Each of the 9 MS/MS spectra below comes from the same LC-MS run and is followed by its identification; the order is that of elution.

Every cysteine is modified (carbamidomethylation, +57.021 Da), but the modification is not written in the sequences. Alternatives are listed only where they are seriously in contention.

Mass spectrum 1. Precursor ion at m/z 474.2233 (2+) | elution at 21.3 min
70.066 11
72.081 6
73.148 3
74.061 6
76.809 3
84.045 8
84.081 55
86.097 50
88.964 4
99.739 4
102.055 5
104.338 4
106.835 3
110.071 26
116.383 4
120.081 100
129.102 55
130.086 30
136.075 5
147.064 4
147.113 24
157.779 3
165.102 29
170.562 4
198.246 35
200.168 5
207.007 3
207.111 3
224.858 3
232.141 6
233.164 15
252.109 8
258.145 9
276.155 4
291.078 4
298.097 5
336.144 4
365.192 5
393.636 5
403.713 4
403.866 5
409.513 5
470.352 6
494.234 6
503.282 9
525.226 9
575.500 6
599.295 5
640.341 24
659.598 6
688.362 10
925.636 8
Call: FCHNLEK 95%
Intensity explained: 65%
Measured neutral mass: 946.432 Da
Residues whose order the peaks leave open: F1-C2, N4-L5
Fragment annotation: {"F immonium": 120.081, "K-NH3 immonium": 84.081, "y1-H2O": 129.102, "L/I immonium": 86.097, "y1-NH3": 130.086, "H immonium": 110.071, "y5": 640.341, "y1": 147.113, "y4": 503.282, "internal-CHNL": 525.226, "y2-H2O": 258.145, "internal-HN": 252.109, "E-H2O immonium": 84.045, "internal-HNLE": 494.234, "internal-CH": 298.097, "E immonium": 102.055, "internal-HNL": 365.192, "y2": 276.155}

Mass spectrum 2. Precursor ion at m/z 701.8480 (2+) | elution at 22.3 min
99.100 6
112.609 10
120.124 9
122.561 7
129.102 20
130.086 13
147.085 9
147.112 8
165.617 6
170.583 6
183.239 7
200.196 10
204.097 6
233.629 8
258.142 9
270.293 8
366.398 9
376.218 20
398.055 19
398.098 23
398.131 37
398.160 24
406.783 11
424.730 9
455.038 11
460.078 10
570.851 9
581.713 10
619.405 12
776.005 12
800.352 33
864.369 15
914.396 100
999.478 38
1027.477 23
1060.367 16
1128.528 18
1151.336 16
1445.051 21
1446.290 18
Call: ALRDDNDNITQK 90%
Intensity explained: 43%
Protein's organism: Schistosoma mansoni
Measured neutral mass: 1401.681 Da
Residues whose order the peaks leave open: A1-D7
Fragment annotation: {"b8": 914.396, "a9": 999.478, "b7": 800.352, "b9": 1027.477, "y3": 376.218, "y1-H2O": 129.102, "b10": 1128.528, "y1-NH3": 130.086, "y2-NH3": 258.142, "y1": 147.112}

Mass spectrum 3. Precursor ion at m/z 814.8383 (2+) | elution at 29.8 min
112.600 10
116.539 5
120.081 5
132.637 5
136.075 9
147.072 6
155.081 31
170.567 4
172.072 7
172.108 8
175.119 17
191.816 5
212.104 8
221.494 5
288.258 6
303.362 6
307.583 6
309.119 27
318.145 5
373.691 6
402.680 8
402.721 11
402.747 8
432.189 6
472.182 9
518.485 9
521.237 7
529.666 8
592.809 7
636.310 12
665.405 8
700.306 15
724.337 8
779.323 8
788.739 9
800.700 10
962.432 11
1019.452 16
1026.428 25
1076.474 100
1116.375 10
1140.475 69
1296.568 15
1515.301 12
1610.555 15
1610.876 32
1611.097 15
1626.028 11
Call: GNPGYGGPNDTM[Oxidation]YNR 90%
Intensity explained: 54%
Protein's organism: Schistosoma mansoni
Measured neutral mass: 1627.662 Da
Residues whose order the peaks leave open: G1-N2, P3-Y5, N9-N14
Fragment annotation: {"y10-CH4SO": 1076.474, "y10": 1140.475, "b4-NH3": 309.119, "y8": 1026.428, "y1": 175.119, "y9-CH4SO": 1019.452, "b8": 700.306, "y12-CH4SO": 1296.568, "y5-CH4SO": 636.310, "y8-CH4SO": 962.432, "b5-NH3": 472.182, "Y immonium": 136.075, "internal-GGP": 212.104, "b2": 172.072, "internal-NPGY": 432.189, "internal-PGY": 318.145}

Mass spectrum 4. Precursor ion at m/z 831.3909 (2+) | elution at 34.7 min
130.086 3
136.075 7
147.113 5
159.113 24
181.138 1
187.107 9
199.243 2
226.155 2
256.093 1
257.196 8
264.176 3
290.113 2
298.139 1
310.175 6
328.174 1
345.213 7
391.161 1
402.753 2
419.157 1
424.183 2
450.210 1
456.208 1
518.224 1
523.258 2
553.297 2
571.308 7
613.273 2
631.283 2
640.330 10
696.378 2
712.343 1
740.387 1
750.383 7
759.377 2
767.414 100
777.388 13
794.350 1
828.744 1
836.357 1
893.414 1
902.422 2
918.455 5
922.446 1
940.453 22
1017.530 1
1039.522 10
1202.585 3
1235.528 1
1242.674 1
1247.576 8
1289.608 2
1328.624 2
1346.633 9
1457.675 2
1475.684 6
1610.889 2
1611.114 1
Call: SVEGSYVYHSGSVYK 99%
Intensity explained: 43%
Protein's organism: Schistosoma mansoni
Measured neutral mass: 1660.767 Da
Residues whose order the peaks leave open: S1-V2, G11-V13
Fragment annotation: {"a2": 159.113, "y8": 940.453, "y7": 777.388, "y9": 1039.522, "y6": 640.330, "y12": 1346.633, "b2": 187.107, "Y immonium": 136.075, "y13": 1475.684, "y2": 310.175, "y1": 147.113, "y10": 1202.585, "y1-NH3": 130.086, "y13-H2O": 1457.675, "y11": 1289.608, "y12-H2O": 1328.624, "y5": 553.297, "y7-H2O": 759.377, "y8-H2O": 922.446, "b12-H2O": 1235.528, "b3-H2O": 298.139}

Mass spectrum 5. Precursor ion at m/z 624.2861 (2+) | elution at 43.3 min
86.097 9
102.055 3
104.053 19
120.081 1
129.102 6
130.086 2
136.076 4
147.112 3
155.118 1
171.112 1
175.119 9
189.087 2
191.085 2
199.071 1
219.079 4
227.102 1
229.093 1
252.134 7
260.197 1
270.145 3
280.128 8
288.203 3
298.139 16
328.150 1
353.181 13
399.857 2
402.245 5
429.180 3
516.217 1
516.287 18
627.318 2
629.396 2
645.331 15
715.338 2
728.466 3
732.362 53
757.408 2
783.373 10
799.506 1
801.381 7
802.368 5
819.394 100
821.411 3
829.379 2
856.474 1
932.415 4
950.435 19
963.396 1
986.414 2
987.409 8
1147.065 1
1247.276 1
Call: [Gln->pyro-Glu]-QSVMSSENNLR 99%
Intensity explained: 78%
Measured neutral mass: 1246.558 Da
Residues whose order the peaks leave open: Q1-S2
Fragment annotation: {"y7": 819.394, "y6": 732.362, "M immonium": 104.053, "y8": 950.435, "y4": 516.287, "b3": 298.139, "y5": 645.331, "y1": 175.119, "L/I immonium": 86.097, "b3-H2O": 280.128, "y7-H2O": 801.381, "y7-NH3": 802.368, "y3": 402.245, "internal-MS": 219.079, "y8-H2O": 932.415, "y2": 288.203, "a3": 270.145, "b4": 429.180, "E immonium": 102.055, "internal-MS-CO": 191.085, "y6-NH3": 715.338, "y5-H2O": 627.318, "b5": 516.217, "internal-NN": 229.093, "b2": 199.071}

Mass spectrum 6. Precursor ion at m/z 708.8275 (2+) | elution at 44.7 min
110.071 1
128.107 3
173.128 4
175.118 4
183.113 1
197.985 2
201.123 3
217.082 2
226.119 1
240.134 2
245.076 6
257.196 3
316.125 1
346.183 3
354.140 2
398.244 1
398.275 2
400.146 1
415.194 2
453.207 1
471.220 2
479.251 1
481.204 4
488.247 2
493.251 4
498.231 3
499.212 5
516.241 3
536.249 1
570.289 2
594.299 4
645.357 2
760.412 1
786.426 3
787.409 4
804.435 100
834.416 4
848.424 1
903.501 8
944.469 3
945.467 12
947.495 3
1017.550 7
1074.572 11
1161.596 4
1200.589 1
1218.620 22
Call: DEVEPSDIEEVR 90%
Intensity explained: 7%
Protein's organism: Schistosoma mansoni
Measured neutral mass: 1415.640 Da
Residues whose order the peaks leave open: D1-E2, V3-E4, P5-D7, I8-V11
Fragment annotation: {"b2": 245.076, "y1": 175.118, "y8": 944.469, "a2": 217.082, "y5": 645.357}
Apparently also in the isolation window: EGQGVIGLQMGSNK (2+, m/z 709.36): b5 471.220, y5 536.249, y8 834.416, y9 947.495

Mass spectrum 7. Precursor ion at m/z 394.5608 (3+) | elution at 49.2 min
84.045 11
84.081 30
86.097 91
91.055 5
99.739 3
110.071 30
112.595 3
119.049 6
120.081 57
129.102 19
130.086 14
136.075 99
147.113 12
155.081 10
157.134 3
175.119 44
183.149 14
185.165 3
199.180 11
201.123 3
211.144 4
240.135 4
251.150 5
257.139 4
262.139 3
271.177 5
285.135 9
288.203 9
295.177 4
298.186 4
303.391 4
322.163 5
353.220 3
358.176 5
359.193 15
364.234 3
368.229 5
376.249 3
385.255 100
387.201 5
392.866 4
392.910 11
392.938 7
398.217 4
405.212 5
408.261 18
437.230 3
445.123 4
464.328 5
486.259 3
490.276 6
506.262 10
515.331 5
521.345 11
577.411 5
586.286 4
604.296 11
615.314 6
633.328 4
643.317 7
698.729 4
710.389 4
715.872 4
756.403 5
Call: QALLIHFPDK 99%
Intensity explained: 43%
Protein's organism: Schistosoma mansoni
Measured neutral mass: 1180.661 Da
Residues whose order the peaks leave open: Q1-L4
Fragment annotation: {"L/I immonium": 86.097, "F immonium": 120.081, "K-NH3 immonium": 84.081, "H immonium": 110.071, "y1-H2O": 129.102, "b4-H2O": 408.261, "y3": 359.193, "y1-NH3": 130.086, "y1": 147.113, "Q-NH3 immonium": 84.045, "b5-H2O": 521.345, "y4": 506.262, "y5": 643.317, "y5^2+": 322.163, "y6": 756.403, "b3-H2O": 295.177, "internal-IHF": 398.217, "y2": 262.139, "internal-LIH": 364.234}

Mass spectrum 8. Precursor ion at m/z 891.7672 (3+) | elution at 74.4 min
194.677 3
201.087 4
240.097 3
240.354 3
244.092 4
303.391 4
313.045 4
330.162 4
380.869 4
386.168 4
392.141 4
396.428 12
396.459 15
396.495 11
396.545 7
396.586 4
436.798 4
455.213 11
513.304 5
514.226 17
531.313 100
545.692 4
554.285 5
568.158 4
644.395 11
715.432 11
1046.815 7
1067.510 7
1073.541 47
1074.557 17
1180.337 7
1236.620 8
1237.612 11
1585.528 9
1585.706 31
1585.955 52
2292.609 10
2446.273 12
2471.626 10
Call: AEANQPLEDVLEQYGGEDALPSSIK 90%
Intensity explained: 48%
Protein's organism: Schistosoma mansoni
Measured neutral mass: 2672.280 Da
Residues whose order the peaks leave open: A1-E2, A3-N4, P6-V10, L11-Q13, G15-D18, P21-K25
Fragment annotation: {"y5": 531.313, "y11": 1073.541, "b5": 514.226, "y6": 644.395, "y7": 715.432, "internal-PLED": 455.213, "y12": 1236.620, "b10": 1067.510, "internal-PLEDV": 554.285, "y5-H2O": 513.304, "b4": 386.168, "b2": 201.087, "internal-GGE": 244.092}

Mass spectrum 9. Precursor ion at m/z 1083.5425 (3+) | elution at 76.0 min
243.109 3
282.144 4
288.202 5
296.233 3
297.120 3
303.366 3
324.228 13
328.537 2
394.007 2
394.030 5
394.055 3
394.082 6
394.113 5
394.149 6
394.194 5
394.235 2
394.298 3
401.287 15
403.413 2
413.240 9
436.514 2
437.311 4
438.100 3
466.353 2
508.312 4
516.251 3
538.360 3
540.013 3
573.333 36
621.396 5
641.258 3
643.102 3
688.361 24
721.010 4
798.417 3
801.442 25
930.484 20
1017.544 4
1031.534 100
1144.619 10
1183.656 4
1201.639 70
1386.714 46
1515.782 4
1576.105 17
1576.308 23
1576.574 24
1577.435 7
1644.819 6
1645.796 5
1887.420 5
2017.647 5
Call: TTPIILSTYNQDGSIEEGQGITEIDGDILR 90%
Intensity explained: 69%
Measured neutral mass: 3247.606 Da
Residues whose order the peaks leave open: T1-I4, I5-I15, G18-Q19, G26-D27, L29-R30
Fragment annotation: {"y9": 1031.534, "y11": 1201.639, "y13": 1386.714, "y5": 573.333, "y7": 801.442, "y6": 688.361, "y8": 930.484, "y3": 401.287, "internal-PII": 324.228, "y10": 1144.619, "b4": 413.240, "y15": 1644.819, "y2": 288.202, "b6-H2O": 621.396, "b5-H2O": 508.312, "internal-PIIL": 437.311, "b3-H2O": 282.144, "internal-NQ": 243.109}

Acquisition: Species sampled: Schistosoma mansoni. Experimental condition: material: esophageal fragment of adult worm; time: adult, 45 days after mouse infection. Digest: trypsin. Instrument of acquisition: Q Exactive HF.